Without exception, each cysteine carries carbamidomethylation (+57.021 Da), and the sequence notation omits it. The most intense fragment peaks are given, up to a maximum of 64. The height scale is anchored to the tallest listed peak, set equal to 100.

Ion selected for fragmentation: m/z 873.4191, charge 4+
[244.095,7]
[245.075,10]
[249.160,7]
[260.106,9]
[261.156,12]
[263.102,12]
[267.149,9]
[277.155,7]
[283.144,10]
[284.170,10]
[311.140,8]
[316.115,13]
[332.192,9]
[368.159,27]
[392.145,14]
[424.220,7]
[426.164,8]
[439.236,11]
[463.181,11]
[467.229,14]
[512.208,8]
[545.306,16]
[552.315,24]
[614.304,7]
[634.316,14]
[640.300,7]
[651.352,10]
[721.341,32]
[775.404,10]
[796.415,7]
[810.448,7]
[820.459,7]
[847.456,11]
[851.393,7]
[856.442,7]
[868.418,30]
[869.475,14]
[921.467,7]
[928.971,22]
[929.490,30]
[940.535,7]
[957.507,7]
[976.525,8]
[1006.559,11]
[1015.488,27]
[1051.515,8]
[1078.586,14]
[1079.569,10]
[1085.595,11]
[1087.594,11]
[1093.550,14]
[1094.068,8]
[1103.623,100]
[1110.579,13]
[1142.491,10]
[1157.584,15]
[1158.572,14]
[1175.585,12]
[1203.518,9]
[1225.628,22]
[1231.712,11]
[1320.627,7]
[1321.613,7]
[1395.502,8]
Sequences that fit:
  YGFVIASDECYSEIYFDEAKPPLGALEAAHK, probability 0.90
Modified residues: only the fixed ones
Chemical formula: C160H232N36O50S
Theoretical neutral mass: 3489.6439 Da
Bond coverage: 11 of 30
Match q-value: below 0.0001
Protein match: Probable succinyldiaminopimelate aminotransferase protein (dapC, Q1LNG9)
Species: Cupriavidus metallidurans
Precursor neutral mass: 3489.647 Da
Residues whose order the peaks leave open: Y1-F3, I5-A6, S7-C10, S12-I14, F16-A19, P22-A29, H30-K31
Fragment matches: 267.149 y2-17; 284.170 y2; 316.115 internal-DEA; 368.159 b3; 392.145 internal-FDE; 424.220 internal-IYF; 426.164 internal-YFD; 439.236 a4; 463.181 internal-FDEA; 467.229 b4; 552.315 y11^2+; 651.352 b6; 847.456 y16^2+; 928.971 y17^2+; 976.525 y18-18^2+; 1006.559 y10; 1085.595 y11-18; 1093.550 y20^2+; 1103.623 y11; 1142.491 b10; 1231.712 y12

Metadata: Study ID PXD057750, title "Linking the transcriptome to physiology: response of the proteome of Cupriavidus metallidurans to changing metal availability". Source species: Cupriavidus metallidurans CH34. Protein cleavage by trypsin. Precursors were fragmented using HCD; instrument: Orbitrap Exploris 480.